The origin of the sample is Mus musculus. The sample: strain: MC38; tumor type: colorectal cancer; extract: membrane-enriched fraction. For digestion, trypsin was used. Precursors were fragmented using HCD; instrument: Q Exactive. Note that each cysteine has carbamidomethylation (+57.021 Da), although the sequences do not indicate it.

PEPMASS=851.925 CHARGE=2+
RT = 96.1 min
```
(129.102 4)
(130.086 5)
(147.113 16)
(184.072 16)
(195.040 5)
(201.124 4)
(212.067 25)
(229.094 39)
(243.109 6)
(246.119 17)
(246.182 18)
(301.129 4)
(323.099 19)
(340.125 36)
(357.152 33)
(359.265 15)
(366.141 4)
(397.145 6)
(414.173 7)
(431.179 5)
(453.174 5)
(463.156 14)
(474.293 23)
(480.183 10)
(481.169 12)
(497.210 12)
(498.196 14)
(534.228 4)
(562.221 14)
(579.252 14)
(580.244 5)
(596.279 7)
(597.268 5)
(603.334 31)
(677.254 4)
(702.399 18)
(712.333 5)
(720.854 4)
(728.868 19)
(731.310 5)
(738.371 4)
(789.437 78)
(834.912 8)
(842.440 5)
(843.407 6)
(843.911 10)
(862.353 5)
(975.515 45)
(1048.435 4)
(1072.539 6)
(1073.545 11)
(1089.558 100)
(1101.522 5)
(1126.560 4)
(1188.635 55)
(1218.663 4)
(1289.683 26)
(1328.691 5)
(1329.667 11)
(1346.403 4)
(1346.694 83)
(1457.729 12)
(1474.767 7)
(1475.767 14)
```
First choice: NNQGTVNWSVEDIVK
Chance of being right: 99%
Chemical formula: C73H115N21O26
Calculated mass: 1701.8322 Da
Intensity explained: 76%
Bonds covered: 13 of 14
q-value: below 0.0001
Protein's organism: Mus musculus
Neutral mass: 1701.835 Da
Order not shown by the fragments: none
Interpreted peaks:
```
(129.102 4) y1-H2O
(130.086 5) y1-NH3
(147.113 16) y1
(184.072 16) unknown
(195.040 5) unknown
(201.124 4) int. TV
(212.067 25) b2-NH3
(229.094 39) b2
(243.109 6) int. NQ
(246.119 17) unknown
(246.182 18) y2
(301.129 4) int. NW
(323.099 19) unknown
(340.125 36) b3-NH3
(357.152 33) b3
(359.265 15) y3
(366.141 4) unknown
(397.145 6) b4-NH3
(414.173 7) b4
(431.179 5) int. SVED
(453.174 5) unknown
(463.156 14) unknown
(474.293 23) y4
(480.183 10) unknown
(481.169 12) unknown
(497.210 12) b5-H2O
(498.196 14) b5-NH3
(534.228 4) unknown
(562.221 14) unknown
(579.252 14) unknown
(580.244 5) unknown
(596.279 7) b6-H2O
(597.268 5) b6-NH3
(603.334 31) y5
(677.254 4) unknown
(702.399 18) y6
(712.333 5) unknown
(720.854 4) unknown
(728.868 19) unknown
(731.310 5) unknown
(738.371 4) unknown
(789.437 78) y7
(834.912 8) unknown
(842.440 5) unknown
(843.407 6) precursor-NH3++
(843.911 10) precursor-NH3++ 13C
(862.353 5) unknown
(975.515 45) y8
(1048.435 4) unknown
(1072.539 6) y9-NH3
(1073.545 11) unknown
(1089.558 100) y9
(1101.522 5) unknown
(1126.560 4) unknown
(1188.635 55) y10
(1218.663 4) unknown
(1289.683 26) y11
(1328.691 5) y12-H2O
(1329.667 11) y12-NH3
(1346.403 4) unknown
(1346.694 83) y12
(1457.729 12) y13-NH3
(1474.767 7) y13
(1475.767 14) unknown
```